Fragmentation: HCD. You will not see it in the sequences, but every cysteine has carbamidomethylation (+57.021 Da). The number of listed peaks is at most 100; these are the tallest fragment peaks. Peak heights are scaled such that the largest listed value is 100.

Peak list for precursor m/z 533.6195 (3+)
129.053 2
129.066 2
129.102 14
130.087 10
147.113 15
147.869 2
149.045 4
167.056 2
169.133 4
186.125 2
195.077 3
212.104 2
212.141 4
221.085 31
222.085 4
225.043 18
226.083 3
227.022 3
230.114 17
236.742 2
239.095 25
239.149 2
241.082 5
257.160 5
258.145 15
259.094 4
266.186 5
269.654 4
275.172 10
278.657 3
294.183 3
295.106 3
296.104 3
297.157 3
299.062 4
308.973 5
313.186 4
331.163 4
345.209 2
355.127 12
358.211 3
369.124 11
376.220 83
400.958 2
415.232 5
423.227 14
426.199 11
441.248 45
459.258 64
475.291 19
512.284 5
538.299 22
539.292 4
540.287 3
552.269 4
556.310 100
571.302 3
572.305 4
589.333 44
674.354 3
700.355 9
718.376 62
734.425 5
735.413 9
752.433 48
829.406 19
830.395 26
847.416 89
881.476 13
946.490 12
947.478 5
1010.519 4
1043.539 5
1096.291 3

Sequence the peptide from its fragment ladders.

The 3+ precursor ion, m/z 533.6195, has neutral mass 1597.837 Da.

With water plus a proton (19.018) as the starting point, the y ladder from the C-terminus reads:
y1 147.113: +128.095 = K
y2 275.172: +128.059 = Q
y3 376.220: +101.048 = T
y4 475.291: +99.071 = V
y5 589.333: +114.042 = N
y6 718.376: +129.043 = E
y7 847.416: +129.040 = E
y8 946.490: +99.074 = V
y9 1043.539: +97.049 = P
Last y ion to MH+: 555.30 = a gap (residues unknown)

With a proton (1.007) as the starting point, the b ladder from the N-terminus reads:
b ion 358.211: +357.204 = a gap (residues unknown)
b ion 459.258: +101.047 = T
b ion 556.310: +97.052 = P
b ion 752.433: +196.123 = possibly P + V (order not shown)
b ion 881.476: +129.043 = E
b ion 1010.519: +129.043 = E

Reading, N- to C-terminus: <357.204>TPPVEENVTQK (unresolved stretches are given as masses).

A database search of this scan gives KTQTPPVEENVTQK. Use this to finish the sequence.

Gap 357.204 -> KTQ (357.201)
The peptide's calculated mass is 1597.831 Da.

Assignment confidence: confident, 99%
Labelled peaks:
ion	m/z
y1-18	129.102
y1-17	130.087
y1	147.113
internal-TQ-18	212.104
b2-18	212.141
internal-TQ	230.114
internal-EE-18	241.082
y2-18	257.160
y2-17	258.145
internal-EE	259.094
b5-18^2	269.654
y2	275.172
b5^2	278.657
internal-PPV	294.183
internal-TQT	331.163
b3	358.211
y3	376.220
internal-PPVE	423.227
b8^2	441.248
b4	459.258
y4	475.291
b5-18	538.299
b5-17	539.292
internal-PPVEE	552.269
b5	556.310
y5-17	572.305
y5	589.333
y6	718.376
b7-18	734.425
b7-17	735.413
b7	752.433
y7-18	829.406
y7-17	830.395
y7	847.416
b8	881.476
y8	946.490
b9	1010.519
y9	1043.539